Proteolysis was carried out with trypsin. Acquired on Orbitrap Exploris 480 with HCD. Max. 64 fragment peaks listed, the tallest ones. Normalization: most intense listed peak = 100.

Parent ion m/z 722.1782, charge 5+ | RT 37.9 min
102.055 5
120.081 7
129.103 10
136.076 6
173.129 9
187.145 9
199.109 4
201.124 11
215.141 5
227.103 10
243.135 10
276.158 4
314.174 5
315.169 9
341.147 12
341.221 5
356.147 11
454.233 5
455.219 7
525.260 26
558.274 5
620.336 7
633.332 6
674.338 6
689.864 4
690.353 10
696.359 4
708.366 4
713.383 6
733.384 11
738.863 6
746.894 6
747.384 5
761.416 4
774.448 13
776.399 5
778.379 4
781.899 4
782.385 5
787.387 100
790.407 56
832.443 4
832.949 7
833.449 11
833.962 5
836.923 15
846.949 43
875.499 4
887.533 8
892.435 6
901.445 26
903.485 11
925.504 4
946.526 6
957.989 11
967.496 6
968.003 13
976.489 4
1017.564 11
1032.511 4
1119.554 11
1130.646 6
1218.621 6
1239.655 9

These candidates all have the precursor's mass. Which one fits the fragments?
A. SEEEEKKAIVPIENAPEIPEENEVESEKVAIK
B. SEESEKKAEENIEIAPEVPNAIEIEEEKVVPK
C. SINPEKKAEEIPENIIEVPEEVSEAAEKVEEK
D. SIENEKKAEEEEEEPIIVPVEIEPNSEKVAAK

Option C.

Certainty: 99%
Interpreted peaks: [(102.055, "E immonium"), (129.103, "y1-H2O"), (173.129, "a2"), (199.109, "internal PE-CO"), (201.124, "b2"), (215.141, "internal EI-CO"), (227.103, "internal PE"), (243.135, "internal EI"), (276.158, "y2"), (315.169, "b3"), (341.147, "internal NPE"), (341.221, "internal NII"), (356.147, "internal PEE"), (454.233, "internal INPE"), (455.219, "internal EVPE"), (525.260, "y14(3+)"), (558.274, "y15(3+)"), (620.336, "b11(2+)"), (674.338, "y12(2+)"), (696.359, "internal PENIIE"), (733.384, "b13(2+)"), (738.863, "y13(2+)"), (761.416, "y6"), (778.379, "y14-H2O(2+)"), (781.899, "b14-NH3(2+)"), (787.387, "y14(2+)"), (790.407, "b14(2+)"), (832.443, "y7"), (836.923, "y15(2+)"), (846.949, "b15(2+)"), (892.435, "y16-H2O(2+)"), (901.445, "y16(2+)"), (903.485, "y8"), (957.989, "y17(2+)"), (968.003, "b17(2+)"), (1017.564, "b18(2+)"), (1032.511, "y9"), (1119.554, "y10"), (1218.621, "y11"), (1239.655, "b11")]